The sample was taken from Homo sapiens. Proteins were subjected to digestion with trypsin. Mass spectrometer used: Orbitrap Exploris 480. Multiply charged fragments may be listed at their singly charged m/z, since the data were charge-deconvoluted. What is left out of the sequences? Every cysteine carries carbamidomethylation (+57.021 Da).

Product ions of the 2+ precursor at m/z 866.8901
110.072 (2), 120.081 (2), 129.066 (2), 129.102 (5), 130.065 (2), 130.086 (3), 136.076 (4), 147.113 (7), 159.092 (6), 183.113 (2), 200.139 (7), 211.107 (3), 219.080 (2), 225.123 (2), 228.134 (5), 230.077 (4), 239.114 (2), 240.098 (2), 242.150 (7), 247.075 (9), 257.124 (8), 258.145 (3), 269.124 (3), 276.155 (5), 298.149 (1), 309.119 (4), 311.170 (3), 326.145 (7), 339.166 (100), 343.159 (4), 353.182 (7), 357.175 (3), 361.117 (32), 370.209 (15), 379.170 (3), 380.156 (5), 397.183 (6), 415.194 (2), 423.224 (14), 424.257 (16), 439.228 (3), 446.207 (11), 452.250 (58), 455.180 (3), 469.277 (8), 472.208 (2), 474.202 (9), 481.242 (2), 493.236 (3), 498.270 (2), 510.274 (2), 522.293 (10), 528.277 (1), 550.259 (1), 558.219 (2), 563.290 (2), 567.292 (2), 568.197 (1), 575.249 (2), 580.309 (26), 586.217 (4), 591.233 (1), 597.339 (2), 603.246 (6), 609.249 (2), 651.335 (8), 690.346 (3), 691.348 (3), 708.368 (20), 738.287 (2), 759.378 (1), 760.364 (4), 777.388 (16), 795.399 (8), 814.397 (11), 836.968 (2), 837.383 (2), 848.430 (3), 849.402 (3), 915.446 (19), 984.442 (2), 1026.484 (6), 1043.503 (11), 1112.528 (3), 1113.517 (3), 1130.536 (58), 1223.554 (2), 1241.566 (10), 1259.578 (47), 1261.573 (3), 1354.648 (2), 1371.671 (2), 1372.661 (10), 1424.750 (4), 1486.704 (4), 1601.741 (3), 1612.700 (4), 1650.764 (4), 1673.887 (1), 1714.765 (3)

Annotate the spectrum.
339.166 [internal-NLE-H2O], 1130.536 [y9], 1259.578 [y10], 361.117 [b3], 915.446 [y7], 423.224 [y3], 446.207 [a4], 1043.503 [y8], 814.397 [y6], 1372.661 [y11], 522.293 [y4], 1241.566 [y10-H2O], 247.075 [b2], 474.202 [b4], 651.335 [y5], 147.113 [y1], 603.246 [b5], 1026.484 [y8-NH3], 276.155 [y2], 129.102 [y1-H2O], 136.076 [Imm-Y], 343.159 [internal-DNL], 586.217 [b5-NH3], 1486.704 [y12], 258.145 [y2-H2O], 357.175 [internal-NLE], 130.086 [y1-NH3], 1113.517 [y9-NH3], 1601.741 [y13], 1112.528 [y9-H2O], 219.080 [a2], 575.249 [a5], 1354.648 [y11-H2O], 120.081 [Imm-F]

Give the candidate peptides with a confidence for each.
MDNLESQTYEVFEK - 0.99

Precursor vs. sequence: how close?
The theoretical value, m/z 866.8904, yields a relative error of -0.3 ppm.

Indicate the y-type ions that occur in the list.
y1, y2, y3, y4, y5, y6, y7, y8, y9, y10, y11, y12 and y13.

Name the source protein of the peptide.
Protein arginine N-methyltransferase 5 (PRMT5, O14744), residues 316 to 329.

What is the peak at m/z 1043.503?
Assignment for m/z 1043.503: y8, i.e. the last 8 residues (QTYEVFEK), charge 1+.